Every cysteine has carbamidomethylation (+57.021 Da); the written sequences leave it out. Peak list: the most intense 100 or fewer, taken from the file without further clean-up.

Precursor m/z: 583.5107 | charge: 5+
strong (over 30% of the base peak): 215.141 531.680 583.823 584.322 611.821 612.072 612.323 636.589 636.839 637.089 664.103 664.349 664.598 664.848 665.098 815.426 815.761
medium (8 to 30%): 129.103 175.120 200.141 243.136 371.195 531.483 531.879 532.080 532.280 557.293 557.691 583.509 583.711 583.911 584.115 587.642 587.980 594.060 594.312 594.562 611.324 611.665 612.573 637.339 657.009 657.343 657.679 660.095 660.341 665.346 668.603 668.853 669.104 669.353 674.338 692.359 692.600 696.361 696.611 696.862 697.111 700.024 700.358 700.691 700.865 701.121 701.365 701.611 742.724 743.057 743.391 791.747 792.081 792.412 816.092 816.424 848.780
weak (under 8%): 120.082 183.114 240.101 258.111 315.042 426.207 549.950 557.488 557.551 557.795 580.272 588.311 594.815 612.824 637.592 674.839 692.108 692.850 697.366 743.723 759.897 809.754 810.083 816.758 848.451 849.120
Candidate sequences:
1. LEQVAFKEHALAVQVQRDRDEFER | 99%
Modifications: none
Mass error: +9.5 ppm
Share of listed intensity explained: 31%
Protein: Cilia- and flagella-associated protein 45 (CFAP45, Q9UL16)
Protein positions: 425-448
Stretches of unproven order: L1-E2, A12-D18, R19-D20, E21-E23
Identified fragments: F immonium (120.082) | y1 (175.120) | a2 (215.141) | b2 (243.136) | b3 (371.195) | y6++ (426.207) | y13+++ (549.950) | y4 (580.272) | precursor^5 (583.509) | precursor^5 iso1 (583.711) | precursor^5 iso2 (583.911) | precursor^5 iso3 (584.115) | y14+++ (587.642) | y14+++ iso1 (587.980) | y14+++ iso2 (588.311) | y15+++ (611.324) | y16+++ (657.009) | y16+++ iso1 (657.343) | y16+++ iso2 (657.679) | y17+++ (700.024) | y17+++ iso1 (700.358) | y17+++ iso2 (700.691) | y18+++ (742.724) | y18+++ iso1 (743.057) | y18+++ iso2 (743.391) | y18+++ iso3 (743.723) | y19+++ (791.747) | y19+++ iso1 (792.081) | y19+++ iso2 (792.412) | y20+++ (815.426) | y20+++ iso1 (815.761) | y20+++ iso2 (816.092) | y20+++ iso3 (816.424) | y21+++ (848.451) | y21+++ iso1 (848.780) | y21+++ iso2 (849.120)

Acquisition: Sample species: Homo sapiens. The protease used was trypsin. Fragmentation by HCD.